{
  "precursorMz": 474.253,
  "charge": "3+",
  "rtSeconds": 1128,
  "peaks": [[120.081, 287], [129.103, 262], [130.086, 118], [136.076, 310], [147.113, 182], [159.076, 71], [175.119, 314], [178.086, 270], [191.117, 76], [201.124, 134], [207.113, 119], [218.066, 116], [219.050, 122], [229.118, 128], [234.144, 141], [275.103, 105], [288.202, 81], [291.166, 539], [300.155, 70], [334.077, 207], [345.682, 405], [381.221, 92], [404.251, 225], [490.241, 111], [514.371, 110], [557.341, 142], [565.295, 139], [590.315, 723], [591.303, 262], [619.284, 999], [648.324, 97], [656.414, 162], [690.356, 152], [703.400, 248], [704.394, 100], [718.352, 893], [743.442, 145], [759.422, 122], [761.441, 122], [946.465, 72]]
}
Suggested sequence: AFRDEVIDAIGSK - near certain, 99%
PTMs: none | Bonds covered: 9 of 12 | Residues the ladder does not order: A1-D4
Labelled peaks: 619.284 = b5, 718.352 = b6, 590.315 = y6, 291.166 = y3, 120.081 = Imm-F, 129.103 = y1-H2O, 703.400 = y7, 404.251 = y4, 147.113 = y1, 690.356 = a6, 234.144 = y2, 201.124 = int. EV-CO, 229.118 = int. EV, 130.086 = y1-NH3, 490.241 = b4, 191.117 = a2, 946.465 = b8, 300.155 = int. IDA

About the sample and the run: The protease used was trypsin. Run on Q Exactive HF, fragmented with HCD.